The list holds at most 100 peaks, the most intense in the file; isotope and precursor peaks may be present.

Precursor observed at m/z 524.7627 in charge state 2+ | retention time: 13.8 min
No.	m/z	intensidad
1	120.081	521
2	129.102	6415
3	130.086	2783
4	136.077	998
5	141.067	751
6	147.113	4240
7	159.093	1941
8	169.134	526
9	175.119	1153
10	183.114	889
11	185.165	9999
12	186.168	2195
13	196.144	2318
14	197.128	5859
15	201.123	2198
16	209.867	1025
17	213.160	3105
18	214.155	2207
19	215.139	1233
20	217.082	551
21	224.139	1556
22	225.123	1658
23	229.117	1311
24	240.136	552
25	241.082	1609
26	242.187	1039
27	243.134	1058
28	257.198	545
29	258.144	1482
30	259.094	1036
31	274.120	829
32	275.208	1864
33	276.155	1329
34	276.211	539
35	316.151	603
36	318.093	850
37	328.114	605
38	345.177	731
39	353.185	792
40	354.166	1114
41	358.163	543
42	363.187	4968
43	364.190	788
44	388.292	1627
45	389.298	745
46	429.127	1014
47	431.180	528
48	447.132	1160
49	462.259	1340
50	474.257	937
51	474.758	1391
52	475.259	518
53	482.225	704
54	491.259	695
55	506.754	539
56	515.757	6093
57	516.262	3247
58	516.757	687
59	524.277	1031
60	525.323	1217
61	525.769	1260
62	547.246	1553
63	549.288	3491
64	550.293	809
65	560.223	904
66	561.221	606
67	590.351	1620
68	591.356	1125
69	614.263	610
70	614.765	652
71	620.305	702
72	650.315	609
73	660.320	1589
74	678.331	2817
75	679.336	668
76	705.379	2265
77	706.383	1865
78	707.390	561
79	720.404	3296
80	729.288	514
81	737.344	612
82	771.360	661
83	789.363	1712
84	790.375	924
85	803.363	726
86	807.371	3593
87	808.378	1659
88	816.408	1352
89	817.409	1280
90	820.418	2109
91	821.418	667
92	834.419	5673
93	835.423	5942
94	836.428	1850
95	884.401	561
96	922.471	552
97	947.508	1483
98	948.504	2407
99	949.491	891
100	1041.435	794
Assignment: QLEESVSEK - 0.99
Modifications: none; Monoisotopic mass: 1047.5084 Da; Precursor mass error: +2.3 ppm; Intensity explained: 36%; From protein: Chromosome-associated kinesin KIF4A (KIF4A, O95239); Location: 947-955; Precursor neutral mass: 1047.511 Da; Stretches of unproven order: Q1-L2
Matched peaks:
mz,ion
147.113,y1
276.155,y2
363.187,y3
462.259,y4
549.288,y5
678.331,y6
807.371,y7
129.102,y1-H2O
130.086,y1-NH3
258.144,y2-H2O
345.177,y3-H2O
660.320,y6-H2O
789.363,y7-H2O
224.139,b2-H2O
225.123,b2-NH3
353.185,b3-H2O
354.166,b3-NH3
482.225,b4-H2O
884.401,b8-H2O
214.155,a2
515.757,p-H2O²⁺
316.151,internal-ESV
364.190,y3 isotope
516.262,p-H2O²⁺ isotope
550.293,y5 isotope
679.336,y6 isotope
808.378,y7 isotope

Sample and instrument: Sample organism: Homo sapiens. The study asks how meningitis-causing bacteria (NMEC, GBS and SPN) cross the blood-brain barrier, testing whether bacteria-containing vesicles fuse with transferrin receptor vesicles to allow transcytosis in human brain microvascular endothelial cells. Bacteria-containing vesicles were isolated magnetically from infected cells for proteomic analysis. The sample: strain: HBMEC (human brain microvascular endothelial cells). Proteins were proteolysed with trypsin. Peptides were fragmented with HCD and the spectra were recorded on Q Exactive HF.